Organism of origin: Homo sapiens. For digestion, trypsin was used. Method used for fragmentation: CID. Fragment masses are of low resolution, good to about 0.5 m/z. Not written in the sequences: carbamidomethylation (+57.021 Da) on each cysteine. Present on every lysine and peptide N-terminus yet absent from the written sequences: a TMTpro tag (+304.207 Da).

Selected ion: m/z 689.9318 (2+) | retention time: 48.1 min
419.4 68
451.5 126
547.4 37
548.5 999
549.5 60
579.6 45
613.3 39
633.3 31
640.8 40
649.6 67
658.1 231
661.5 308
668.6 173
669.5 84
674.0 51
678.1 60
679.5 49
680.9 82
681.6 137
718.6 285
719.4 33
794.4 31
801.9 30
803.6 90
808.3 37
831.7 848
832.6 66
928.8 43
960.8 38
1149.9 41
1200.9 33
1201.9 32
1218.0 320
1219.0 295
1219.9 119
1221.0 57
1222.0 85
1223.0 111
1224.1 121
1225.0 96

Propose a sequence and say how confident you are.
NELGLPK
How sure: probable, 95%

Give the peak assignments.
b1 419.4, y1 451.5, y2 or b2 548.5, b3 or y3 661.5, prec-H2O++ 680.9, y4 718.6, y4 iso1 719.4, y5 831.7, y5 iso1 832.6, b6 928.8, y6 960.8

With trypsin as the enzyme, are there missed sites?
No missed sites.

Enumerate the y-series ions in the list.
y1, y4, y5 and y6.

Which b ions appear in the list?
b1 and b6.

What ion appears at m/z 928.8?
The peak at m/z 928.8 is b6: the first 6 residues (NELGLP), charge 1+.